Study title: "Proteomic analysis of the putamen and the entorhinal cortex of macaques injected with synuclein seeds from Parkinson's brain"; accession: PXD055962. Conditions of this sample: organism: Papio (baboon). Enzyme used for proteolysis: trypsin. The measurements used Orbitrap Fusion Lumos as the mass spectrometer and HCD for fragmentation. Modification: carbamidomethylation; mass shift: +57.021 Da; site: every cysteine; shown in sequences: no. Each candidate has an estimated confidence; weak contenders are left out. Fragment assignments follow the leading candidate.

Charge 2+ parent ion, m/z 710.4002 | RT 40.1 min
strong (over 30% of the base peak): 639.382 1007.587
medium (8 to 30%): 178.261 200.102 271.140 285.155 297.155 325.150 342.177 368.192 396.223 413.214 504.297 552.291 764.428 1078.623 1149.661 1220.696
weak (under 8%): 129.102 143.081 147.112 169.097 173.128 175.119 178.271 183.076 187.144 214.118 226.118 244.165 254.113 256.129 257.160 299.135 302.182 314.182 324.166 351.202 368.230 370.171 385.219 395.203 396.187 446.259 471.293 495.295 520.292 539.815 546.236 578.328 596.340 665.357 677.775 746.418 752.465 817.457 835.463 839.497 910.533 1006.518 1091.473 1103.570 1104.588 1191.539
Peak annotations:
y1-H2O 129.102
internal-AA 143.081
y1 147.112
internal-AP 169.097
b2-NH3 183.076
b2 200.102
internal-AAA 214.118
y2 244.165
b3-NH3 254.113
internal-PAS 256.129
b3 271.140
internal-PAQ 297.155
a4 314.182
b4-H2O 324.166
b4-NH3 325.150
b4 342.177
a5 385.219
b5-H2O 395.203
b5-NH3 396.187
internal-PAQV 396.223
b5 413.214
y4 471.293
y10-H2O(2+) 495.295
y10(2+) 504.297
y11(2+) 539.815
y6 639.382
y7 752.465
y8 839.497
y9 910.533
y10 1007.587
y11 1078.623
y12 1149.661
y13 1220.696
First choice: AQAAAPASIPAQVPK
P(correct): 0.99
PTMs: none
Calculated monoisotopic mass: 1418.7882 Da
Matched intensity: 76%
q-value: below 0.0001
Neutral mass: 1418.786 Da
Stretches of unproven order: A1-Q2, P10-A11, Q12-V13